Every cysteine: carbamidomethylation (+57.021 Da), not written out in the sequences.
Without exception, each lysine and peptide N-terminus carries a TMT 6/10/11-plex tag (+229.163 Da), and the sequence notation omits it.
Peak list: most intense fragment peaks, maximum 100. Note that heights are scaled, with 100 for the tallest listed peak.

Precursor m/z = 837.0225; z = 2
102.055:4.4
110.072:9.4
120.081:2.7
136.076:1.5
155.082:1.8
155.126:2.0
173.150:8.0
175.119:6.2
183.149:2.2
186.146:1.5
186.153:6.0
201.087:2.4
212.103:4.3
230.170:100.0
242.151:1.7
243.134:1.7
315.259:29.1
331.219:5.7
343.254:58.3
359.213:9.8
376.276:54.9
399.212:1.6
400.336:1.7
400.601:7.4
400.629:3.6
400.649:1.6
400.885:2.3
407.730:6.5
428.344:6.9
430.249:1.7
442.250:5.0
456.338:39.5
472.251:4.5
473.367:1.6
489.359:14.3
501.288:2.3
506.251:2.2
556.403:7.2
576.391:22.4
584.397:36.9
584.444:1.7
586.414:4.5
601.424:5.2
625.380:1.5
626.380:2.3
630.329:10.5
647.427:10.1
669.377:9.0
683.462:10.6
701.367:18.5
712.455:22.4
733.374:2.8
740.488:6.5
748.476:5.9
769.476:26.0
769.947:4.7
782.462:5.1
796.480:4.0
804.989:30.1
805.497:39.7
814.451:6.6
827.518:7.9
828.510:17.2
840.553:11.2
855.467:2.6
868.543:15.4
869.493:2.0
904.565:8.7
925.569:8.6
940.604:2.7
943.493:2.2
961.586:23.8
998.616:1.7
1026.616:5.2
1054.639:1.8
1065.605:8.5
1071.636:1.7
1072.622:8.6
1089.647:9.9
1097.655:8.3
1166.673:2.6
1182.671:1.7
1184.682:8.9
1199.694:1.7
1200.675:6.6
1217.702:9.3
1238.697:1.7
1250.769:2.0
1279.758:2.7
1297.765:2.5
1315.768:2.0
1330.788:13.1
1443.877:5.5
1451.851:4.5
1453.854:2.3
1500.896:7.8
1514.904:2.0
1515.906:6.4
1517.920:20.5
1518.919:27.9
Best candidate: LLQQGVGTASIK, very strong, 99%
Mods: only the fixed ones | Chemical formula: C69[13C]8H135N17[15N]2O21 | Monoisotopic mass: 1672.0289 Da | Share of listed intensity explained: 65% | Bond coverage: 11 of 11 | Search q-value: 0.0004
Ions assigned: {"230.17": "intact tag", "343.25": "b1+", "376.28": "y1+", "805.50": "y6+", "456.34": "b2+", "584.40": "b3+", "315.26": "a1+", "769.48": "b5+", "961.59": "y8+", "712.46": "b4+", "576.39": "y3+", "828.51": "precursor-NH3++", "868.54": "b6+", "489.36": "y2+", "1330.79": "y11+", "840.55": "a6+", "647.43": "y4+", "1089.65": "y9+", "1217.70": "y10+", "1184.68": "b10+", "904.57": "y7+", "1072.62": "y9-NH3+", "925.57": "b7+", "1097.66": "b9+", "556.40": "a3+", "428.34": "a2+", "1200.68": "y10-NH3+", "748.48": "y5+", "1026.62": "b8+", "1279.76": "b11-H2O+", "1166.67": "b10-H2O+", "1297.77": "b11+", "1199.69": "y10-H2O+", "242.15": "int LQ", "1071.64": "y9-H2O+", "998.62": "a8+"}

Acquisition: The sample was taken from Rattus norvegicus. The sample was digested using trypsin. Acquired on Q Exactive with HCD.